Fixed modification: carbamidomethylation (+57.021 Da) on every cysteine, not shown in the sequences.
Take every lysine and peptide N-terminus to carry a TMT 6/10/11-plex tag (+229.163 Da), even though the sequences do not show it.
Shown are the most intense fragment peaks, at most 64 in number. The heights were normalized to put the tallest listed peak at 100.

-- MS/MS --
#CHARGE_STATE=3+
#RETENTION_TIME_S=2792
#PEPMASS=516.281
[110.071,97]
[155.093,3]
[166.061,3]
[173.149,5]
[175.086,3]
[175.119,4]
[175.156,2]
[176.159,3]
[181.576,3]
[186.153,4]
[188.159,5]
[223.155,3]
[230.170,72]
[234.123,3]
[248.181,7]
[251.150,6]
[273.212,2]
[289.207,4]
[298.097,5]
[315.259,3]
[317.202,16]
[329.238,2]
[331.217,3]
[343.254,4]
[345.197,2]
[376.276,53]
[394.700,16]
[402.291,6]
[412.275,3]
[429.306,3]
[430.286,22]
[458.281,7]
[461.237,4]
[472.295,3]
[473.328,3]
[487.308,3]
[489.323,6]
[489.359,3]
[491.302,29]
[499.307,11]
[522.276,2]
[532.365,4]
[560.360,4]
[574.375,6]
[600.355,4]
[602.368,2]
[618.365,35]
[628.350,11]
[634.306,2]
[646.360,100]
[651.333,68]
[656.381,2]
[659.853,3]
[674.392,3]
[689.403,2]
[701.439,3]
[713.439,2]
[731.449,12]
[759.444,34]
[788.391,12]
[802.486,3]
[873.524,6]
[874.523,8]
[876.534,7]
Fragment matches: {"y1": 376.276, "y2": 491.302, "y3": 651.333, "y4": 788.391, "y4++": 394.700, "b1": 317.202, "b2": 430.286, "b4": 646.360, "b5": 759.444, "y3-NH3": 634.306, "b2-H2O": 412.275, "b3-H2O": 499.307, "b4-H2O": 628.350, "a1": 289.207, "a2": 402.291, "a3": 489.323, "a4": 618.365, "a5": 731.449, "int. LH-CO": 223.155, "int. LH": 251.150, "int. HC": 298.097, "imm H": 110.071, "whole tag": 230.170}
Top candidate: SLSELHCDK
Estimated confidence: confident
Mods: only the fixed ones
Elemental formula: C60[13C]8H113N15[15N]2O21S
Theoretical neutral mass: 1545.8227 Da
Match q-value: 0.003
Observed mass: 1545.821 Da
Termini: one end was not made by the enzyme

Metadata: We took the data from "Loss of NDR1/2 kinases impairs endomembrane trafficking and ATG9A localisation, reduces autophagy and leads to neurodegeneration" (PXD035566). The sample analysed here came from Mus musculus. The sample: strain: C57BL/6J background; material: hippocampus; time: postnatal day 20; extract: total proteome (phospho-enrichment flow-through), high-pH reversed-phase fraction; tmt mix: 5 control and 5 Ndr1/2 double knockout hippocampi; fraction: high-pH fraction 4. Proteins were proteolysed with trypsin. Which instrument and fragmentation? Orbitrap Eclipse and HCD.